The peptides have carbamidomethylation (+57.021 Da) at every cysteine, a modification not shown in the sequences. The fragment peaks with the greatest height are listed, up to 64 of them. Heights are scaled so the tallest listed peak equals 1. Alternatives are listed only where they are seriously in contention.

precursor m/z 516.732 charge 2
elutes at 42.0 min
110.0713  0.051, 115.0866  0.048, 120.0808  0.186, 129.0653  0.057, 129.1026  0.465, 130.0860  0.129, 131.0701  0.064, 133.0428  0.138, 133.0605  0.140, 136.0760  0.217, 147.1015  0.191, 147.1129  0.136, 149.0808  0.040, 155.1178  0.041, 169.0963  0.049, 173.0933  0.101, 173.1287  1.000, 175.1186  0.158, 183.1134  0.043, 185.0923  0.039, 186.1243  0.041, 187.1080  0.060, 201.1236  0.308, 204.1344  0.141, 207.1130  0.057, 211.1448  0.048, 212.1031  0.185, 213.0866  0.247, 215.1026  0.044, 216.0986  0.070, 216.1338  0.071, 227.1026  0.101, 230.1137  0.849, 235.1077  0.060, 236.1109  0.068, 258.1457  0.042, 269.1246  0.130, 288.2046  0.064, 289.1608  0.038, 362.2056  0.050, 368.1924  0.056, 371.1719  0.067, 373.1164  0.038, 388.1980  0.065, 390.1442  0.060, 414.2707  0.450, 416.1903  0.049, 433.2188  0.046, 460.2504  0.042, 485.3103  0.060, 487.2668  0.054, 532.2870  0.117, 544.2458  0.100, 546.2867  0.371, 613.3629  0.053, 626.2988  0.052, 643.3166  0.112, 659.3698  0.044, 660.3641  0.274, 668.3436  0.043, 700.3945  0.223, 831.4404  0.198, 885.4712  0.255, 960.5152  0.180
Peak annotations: 133.0605: y1 +N; 230.1137: y2 +P; 390.1442: y3 +C; 368.1924: b4; 643.3166: b6 +FQ; 212.1031: y2-H2O; 213.0866: y2-NH3; 373.1164: y3-NH3; 626.2988: b6-NH3; 120.0808: Imm-F; 133.0428: Imm-C(cam)
Shortlist:
* VPNGFQCPN (confident)
Molecular formula: C44H65N13O14S; Calculated mass: 1031.4495 Da; Explained intensity: 23%; Bond coverage: 4 of 8; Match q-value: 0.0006; Organism: Solanum lycopersicum; Order not fixed by the main ion series: V1-G4, F5-Q6

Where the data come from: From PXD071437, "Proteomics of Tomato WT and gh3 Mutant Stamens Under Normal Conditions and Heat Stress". The specimen is from Solanum lycopersicum. Sample details: strain: Micro-Tom; material: stamens from 10 mm floral buds. Digestion protease: trypsin. Measured on Q Exactive.